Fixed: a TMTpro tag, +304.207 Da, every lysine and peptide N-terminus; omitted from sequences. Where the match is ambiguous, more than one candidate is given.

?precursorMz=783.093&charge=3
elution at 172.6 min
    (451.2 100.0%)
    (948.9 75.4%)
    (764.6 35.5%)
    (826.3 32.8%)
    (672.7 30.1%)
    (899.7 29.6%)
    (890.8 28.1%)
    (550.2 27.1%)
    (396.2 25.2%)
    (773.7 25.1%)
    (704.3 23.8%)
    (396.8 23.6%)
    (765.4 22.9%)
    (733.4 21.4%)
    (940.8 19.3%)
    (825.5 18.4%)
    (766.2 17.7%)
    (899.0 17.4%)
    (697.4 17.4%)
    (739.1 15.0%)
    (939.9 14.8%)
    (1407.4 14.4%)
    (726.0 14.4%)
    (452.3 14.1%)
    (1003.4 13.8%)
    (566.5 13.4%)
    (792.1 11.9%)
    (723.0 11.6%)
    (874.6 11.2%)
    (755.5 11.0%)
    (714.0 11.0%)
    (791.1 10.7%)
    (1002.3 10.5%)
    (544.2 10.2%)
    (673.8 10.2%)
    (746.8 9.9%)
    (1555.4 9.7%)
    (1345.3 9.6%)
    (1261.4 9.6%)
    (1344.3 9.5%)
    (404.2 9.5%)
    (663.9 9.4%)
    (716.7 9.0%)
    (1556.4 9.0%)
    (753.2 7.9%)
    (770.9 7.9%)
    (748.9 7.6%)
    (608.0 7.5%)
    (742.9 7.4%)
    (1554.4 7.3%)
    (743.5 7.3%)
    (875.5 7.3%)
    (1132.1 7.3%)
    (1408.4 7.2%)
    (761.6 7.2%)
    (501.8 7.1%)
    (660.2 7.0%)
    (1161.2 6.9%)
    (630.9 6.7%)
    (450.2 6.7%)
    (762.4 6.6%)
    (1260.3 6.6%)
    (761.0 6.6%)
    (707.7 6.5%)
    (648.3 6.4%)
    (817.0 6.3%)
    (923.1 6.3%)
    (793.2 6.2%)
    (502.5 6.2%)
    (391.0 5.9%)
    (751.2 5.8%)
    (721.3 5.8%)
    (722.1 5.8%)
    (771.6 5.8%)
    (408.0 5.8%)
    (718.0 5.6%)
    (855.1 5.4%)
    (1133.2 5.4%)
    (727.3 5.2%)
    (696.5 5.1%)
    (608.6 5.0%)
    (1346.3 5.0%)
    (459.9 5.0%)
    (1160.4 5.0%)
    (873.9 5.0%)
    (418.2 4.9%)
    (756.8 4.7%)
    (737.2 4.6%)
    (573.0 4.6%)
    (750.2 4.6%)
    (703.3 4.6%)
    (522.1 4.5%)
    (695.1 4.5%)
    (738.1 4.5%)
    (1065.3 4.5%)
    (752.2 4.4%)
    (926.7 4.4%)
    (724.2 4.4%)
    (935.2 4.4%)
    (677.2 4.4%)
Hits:
* LELLTEEQFNEM[+15.9949]VK, probability 0.99
Mods: oxidation on M12
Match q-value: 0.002
Neutral mass: 2346.257 Da
Order taken from the database: E2-L3, L4-T5
Labelled peaks: 418.2 is b1; 451.2 is y1; 452.3 is y1 iso1; 544.2 is y6 2+; 550.2 is y2; 566.5 is b7 2+; 660.2 is b3; 663.9 is y8-H2O 2+; 672.7 is y8 2+; 697.4 is y3; 704.3 is b9 2+; 737.2 is y9 2+; 826.3 is y4; 874.6 is b5; 875.5 is b5 iso1; 899.7 is b12 2+; 939.9 is b13-H2O 2+; 948.9 is b13 2+; 1003.4 is b6; 1344.3 is y8; 1345.3 is y8 iso1

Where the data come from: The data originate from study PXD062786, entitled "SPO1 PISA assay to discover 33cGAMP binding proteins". The sample comes from Bacillus phage SPO1. The sample: material: phage-infected cell lysate; extract: soluble protein after heat treatment (PISA); multiplexed conditions: buffer control, 3′3′-cGAMP 200 µM, 3′3′-cGG 200 µM; heat gradient 48–58 °C. Digestion of the proteins employed trypsin. Which instrument and fragmentation? Orbitrap Eclipse and CID. MS2 resolution: low (0.5 m/z tolerance).